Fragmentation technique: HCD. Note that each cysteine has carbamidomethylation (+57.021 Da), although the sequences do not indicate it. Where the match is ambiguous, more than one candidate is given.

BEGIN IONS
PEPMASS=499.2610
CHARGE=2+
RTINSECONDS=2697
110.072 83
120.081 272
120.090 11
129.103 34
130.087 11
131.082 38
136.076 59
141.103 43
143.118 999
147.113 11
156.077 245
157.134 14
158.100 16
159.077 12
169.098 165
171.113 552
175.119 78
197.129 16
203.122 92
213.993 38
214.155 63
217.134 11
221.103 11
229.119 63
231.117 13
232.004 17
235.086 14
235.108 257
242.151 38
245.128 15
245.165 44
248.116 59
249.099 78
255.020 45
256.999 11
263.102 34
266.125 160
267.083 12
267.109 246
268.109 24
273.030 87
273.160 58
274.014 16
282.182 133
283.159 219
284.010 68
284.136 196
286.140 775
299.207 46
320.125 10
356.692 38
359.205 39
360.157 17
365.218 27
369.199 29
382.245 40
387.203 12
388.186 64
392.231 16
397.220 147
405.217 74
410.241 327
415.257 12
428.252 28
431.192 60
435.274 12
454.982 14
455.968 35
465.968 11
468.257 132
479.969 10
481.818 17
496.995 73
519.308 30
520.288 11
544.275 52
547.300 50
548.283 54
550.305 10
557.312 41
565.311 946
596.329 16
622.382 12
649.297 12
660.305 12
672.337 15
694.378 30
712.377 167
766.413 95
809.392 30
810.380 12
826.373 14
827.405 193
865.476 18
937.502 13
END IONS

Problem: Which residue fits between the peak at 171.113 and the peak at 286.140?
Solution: The spacing of 115.027 matches aspartate (D), whose residue mass is 115.027.

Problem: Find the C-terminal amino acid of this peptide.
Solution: Residue: histidine (H).

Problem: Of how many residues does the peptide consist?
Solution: Residue count: 9.

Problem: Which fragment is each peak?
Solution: 110.072 imm(H), 120.081 imm(F), 141.103 int PA-CO, 143.118 a2, 156.077 y1, 169.098 int PA, 171.113 b2, 214.155 int IQ-CO, 217.134 int FP-CO, 229.119 int LD, 235.108 int DF-CO, 242.151 int IQ, 245.128 int FP, 263.102 int DF, 266.125 y2-H2O, 267.109 y2-NH3, 282.182 int PAI, 283.159 y5++, 284.136 y2, 286.140 b3, 356.692 y6++, 360.157 int DFP, 397.220 y3, 410.241 int PAIQ, 431.192 int DFPA, 468.257 y4, 548.283 y5-NH3, 565.311 y5, 712.377 y6, 809.392 y7-H2O, 810.380 y7-NH3, 827.405 y7

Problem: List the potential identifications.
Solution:
* GLDFPAIQH | 0.99